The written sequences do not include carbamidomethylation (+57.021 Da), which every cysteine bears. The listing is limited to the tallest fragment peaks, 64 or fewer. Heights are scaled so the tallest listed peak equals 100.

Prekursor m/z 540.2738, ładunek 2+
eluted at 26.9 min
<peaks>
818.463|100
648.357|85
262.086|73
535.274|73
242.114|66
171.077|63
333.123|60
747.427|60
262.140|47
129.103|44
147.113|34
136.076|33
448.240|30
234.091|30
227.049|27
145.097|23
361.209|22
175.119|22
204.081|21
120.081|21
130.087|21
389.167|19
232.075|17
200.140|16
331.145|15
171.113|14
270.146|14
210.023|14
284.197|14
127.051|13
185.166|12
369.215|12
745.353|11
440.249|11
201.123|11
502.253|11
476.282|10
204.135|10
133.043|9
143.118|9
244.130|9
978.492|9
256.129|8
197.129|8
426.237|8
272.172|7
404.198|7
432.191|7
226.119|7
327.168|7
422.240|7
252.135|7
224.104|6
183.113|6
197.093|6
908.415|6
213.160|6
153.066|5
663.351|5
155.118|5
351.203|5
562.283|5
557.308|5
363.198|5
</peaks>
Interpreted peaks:
y1 +K: 147.113
y2 +D: 262.140
y3 +V: 361.209
y4 +S: 448.240
y5 +S: 535.274
y6 +I: 648.357
y7 +V: 747.427
y8 +A: 818.463
y9 +C: 978.492
b2 +TC: 262.086
b3 +A: 333.123
b4 +V: 432.191
y1-18: 129.103
y1-17: 130.087
y2-18: 244.130
a2: 234.091
a4: 404.198
int AV-28: 143.118
int AV: 171.113
int IS-18: 183.113
int VI-28: 185.166
int IS: 201.123
int CA-28: 204.081
int VI: 213.160
int CA: 232.075
int AVI: 284.197
int CAV: 331.145
int SSVD: 389.167
imm(C(cam)): 133.043
Likeliest peptide: TCAVISSVDK
Confidence: secure
Also possible: nothing close
Error: +0.2 ppm | Bonds covered: 9 of 9 | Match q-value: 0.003 | Measured neutral mass: 1078.533 Da | Cleavage: one end was not made by the enzyme

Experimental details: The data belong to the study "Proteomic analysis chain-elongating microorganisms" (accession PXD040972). Conditions of this sample: organism: Clostridium kluyveri-dominated enrichment culture; material: cell pellet; medium: mineral medium. The protease used was trypsin. MS2 spectra: HCD, acquired on Q Exactive.